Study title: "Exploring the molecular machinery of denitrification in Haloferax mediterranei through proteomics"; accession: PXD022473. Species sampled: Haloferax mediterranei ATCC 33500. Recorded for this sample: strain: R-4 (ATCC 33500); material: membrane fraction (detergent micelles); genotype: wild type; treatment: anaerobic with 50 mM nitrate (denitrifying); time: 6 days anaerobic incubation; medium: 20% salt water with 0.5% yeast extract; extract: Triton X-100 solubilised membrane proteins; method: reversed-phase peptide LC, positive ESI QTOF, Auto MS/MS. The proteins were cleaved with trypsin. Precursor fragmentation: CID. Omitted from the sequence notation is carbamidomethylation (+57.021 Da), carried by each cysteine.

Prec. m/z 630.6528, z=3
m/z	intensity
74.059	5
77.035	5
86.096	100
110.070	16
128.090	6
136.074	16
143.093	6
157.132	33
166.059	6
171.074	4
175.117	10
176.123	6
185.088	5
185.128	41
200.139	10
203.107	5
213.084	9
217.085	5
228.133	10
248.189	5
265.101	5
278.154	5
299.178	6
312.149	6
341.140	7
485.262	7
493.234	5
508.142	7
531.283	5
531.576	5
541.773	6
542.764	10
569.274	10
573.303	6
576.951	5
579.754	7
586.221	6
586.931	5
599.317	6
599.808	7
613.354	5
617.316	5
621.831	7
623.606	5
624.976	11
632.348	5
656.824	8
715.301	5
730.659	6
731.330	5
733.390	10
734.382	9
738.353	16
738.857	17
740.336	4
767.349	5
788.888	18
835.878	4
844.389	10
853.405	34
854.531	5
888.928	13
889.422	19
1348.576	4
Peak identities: {"175.117": "y1", "531.283": "y5", "632.348": "y6", "733.390": "y7", "485.262": "y9^2", "542.764": "y10^2", "599.317": "y11^2", "656.824": "y12^2", "738.353": "y13^2", "788.888": "y14^2", "853.405": "y15^2", "569.274": "y15^3", "888.928": "y16^2", "185.128": "b2", "844.389": "y15-H2O^2", "157.132": "a2", "624.976": "precursor-NH3^3", "74.059": "imm(T)", "86.096": "imm(L/I)", "110.070": "imm(H)", "136.074": "imm(Y)", "738.857": "y13^2 isotope"}
Peptide: LAETYDIDHVTTGDALR, probability 90%
PTMs: none
Chemical formula: C81H128N22O30
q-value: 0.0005
Protein match: Adenylate kinase (adk, M0ISQ8)
Location: 26-42
Taxon: Haloferax mediterranei
Order taken from the database: H9-V10, G13-L16